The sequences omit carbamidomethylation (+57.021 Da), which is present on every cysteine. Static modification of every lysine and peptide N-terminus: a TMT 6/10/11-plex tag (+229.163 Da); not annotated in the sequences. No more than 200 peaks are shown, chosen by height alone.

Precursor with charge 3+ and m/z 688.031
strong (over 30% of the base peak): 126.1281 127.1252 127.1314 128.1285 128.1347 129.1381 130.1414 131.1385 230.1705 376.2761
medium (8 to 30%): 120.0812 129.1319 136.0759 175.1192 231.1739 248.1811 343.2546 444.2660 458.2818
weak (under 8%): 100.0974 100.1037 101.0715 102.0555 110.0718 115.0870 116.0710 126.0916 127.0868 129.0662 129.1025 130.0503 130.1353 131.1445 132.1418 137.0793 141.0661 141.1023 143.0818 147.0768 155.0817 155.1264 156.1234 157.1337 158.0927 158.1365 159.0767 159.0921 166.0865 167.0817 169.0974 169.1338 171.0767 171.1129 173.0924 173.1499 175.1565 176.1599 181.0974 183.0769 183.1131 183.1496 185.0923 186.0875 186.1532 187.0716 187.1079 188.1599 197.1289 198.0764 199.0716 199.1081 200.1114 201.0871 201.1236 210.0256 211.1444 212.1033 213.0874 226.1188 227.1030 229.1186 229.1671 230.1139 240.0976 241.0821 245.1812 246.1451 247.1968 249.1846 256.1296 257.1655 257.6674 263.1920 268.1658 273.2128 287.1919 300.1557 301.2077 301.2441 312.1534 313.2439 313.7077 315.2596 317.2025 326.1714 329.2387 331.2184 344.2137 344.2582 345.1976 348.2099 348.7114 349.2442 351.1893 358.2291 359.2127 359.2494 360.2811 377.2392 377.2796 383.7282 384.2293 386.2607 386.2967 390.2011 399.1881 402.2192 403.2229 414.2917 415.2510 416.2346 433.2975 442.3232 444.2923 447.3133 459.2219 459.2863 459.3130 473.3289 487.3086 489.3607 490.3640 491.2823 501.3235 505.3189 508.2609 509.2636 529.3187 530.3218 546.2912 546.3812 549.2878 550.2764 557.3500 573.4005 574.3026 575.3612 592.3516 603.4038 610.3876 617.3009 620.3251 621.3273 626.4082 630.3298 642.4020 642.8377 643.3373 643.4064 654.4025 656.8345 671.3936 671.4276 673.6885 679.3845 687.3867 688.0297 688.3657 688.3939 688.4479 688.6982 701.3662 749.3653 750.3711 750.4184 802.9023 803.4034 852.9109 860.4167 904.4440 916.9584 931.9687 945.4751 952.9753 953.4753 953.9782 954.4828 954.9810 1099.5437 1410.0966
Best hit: LDALYGTPTEASSEK plus a sodium ion in place of a proton (+21.982 Da), site not determined
Estimated confidence: probable
Other candidates: none found
Source protein: Large ribosomal subunit protein uL4 C-terminal domain-containing protein (EHUX00137_LOCUS35059, A0A7S3TA72)
Residues: 265-279
Precursor neutral mass: 2061.071 Da
What each peak is: 102.0555 is imm(E), 126.1281 is tag reporter, 127.1252 is tag reporter, 127.1314 is tag reporter, 128.1285 is tag reporter, 128.1347 is tag reporter, 129.1319 is tag reporter, 129.1381 is tag reporter, 130.1353 is tag reporter, 130.1414 is tag reporter, 131.1385 is tag reporter, 131.1445 is tag reporter, 132.1418 is tag reporter isotope, 136.0759 is imm(Y), 137.0793 is imm(Y) isotope, 230.1705 is tag ion, 231.1739 is tag ion isotope, 256.1296 is int(GTP), 300.1557 is int(DAL), 315.2596 is a1+, 343.2546 is b1+, 344.2582 is b1+ isotope, 359.2494 is y1-NH3+, 376.2761 is y1+, 377.2796 is y1+ isotope, 458.2818 is b2+, 459.2863 is b2+ isotope, 487.3086 is y2-H2O+, 501.3235 is a3+, 505.3189 is y2+, 529.3187 is b3+, 530.3218 is b3+ isotope, 550.2764 is y8++, 592.3516 is y3+, 642.4020 is b4+, 643.4064 is b4+ isotope, 679.3845 is y4+, 688.0297 is precursor+++, 688.3657 is precursor+++ isotope, 688.6982 is precursor+++ 2nd isotope, 750.4184 is y5+, 802.9023 is y13++, 803.4034 is y13++ isotope, 860.4167 is y14++, 1099.5437 is y8+

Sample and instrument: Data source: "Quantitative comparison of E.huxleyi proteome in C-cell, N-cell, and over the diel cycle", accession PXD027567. Sample from Emiliania huxleyi. The enzyme used for digestion was trypsin. MS/MS on Q Exactive HF, fragmentation by HCD.